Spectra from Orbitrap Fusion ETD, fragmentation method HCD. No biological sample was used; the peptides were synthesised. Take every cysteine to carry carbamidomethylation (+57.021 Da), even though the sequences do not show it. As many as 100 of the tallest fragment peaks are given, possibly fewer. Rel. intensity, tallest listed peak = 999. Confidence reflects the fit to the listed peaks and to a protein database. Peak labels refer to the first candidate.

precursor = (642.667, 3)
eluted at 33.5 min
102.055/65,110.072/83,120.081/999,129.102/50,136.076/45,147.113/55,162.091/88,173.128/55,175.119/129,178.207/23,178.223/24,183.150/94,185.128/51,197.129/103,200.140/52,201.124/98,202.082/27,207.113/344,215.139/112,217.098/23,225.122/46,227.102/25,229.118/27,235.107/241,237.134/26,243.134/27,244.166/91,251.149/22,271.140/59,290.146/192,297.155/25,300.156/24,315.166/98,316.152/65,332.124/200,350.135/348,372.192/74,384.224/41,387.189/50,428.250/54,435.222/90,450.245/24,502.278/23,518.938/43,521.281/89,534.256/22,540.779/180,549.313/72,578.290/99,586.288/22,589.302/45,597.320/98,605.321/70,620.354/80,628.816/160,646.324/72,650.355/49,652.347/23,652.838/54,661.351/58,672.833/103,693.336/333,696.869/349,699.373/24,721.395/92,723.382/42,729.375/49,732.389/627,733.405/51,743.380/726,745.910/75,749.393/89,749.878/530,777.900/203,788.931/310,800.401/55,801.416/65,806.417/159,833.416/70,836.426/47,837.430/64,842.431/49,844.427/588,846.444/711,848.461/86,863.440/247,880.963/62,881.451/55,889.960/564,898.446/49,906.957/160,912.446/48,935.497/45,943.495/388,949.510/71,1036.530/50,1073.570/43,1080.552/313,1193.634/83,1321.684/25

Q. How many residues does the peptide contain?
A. 18 residues.

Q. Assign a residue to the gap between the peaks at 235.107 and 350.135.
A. They sit 115.028 apart, and that matches aspartate (D) (residue mass 115.027).

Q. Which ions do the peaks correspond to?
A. 175.119 = y1 +R, 502.278 = y4 +AQQ, 589.302 = y5 +S, 646.324 = y6 +G, 743.380 = y7 +P, 372.192 = y7++, 844.427 = y8 +T, 943.495 = y9 +V, 1080.552 = y10 +H, 540.779 = y10++, 1193.634 = y11 +L, 597.320 = y11++, 1321.684 = y12 +Q, 661.351 = y12++, 696.869 = y13++ +A, 732.389 = y14++ +A, 788.931 = y15++ +L, 889.960 = y17++ +SD, 235.107 = b2 +FS, 350.135 = b3 +D, 534.256 = b5 +LA, 652.347 = y12-H2O++, 652.838 = y12-NH3++, 723.382 = y14-H2O++, 837.430 = y16-H2O++, 880.963 = y17-H2O++, 881.451 = y17-NH3++, 217.098 = b2-H2O, 332.124 = b3-H2O, 207.113 = a2, 173.128 = int. VT-CO, 185.128 = int. LA, 201.124 = int. VT, 229.118 = int. DL, 237.134 = int. HV, 251.149 = int. LH, 271.140 = int. AAQ, 300.156 = int. DLA, 316.152 = int. SDL, 384.224 = int. LAAQ, 387.189 = int. SDLA, 450.245 = int. AQLH, 110.072 = immonium H, 120.081 = immonium F

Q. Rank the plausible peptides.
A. FSDLAAQLHVTPGSAQQR 99%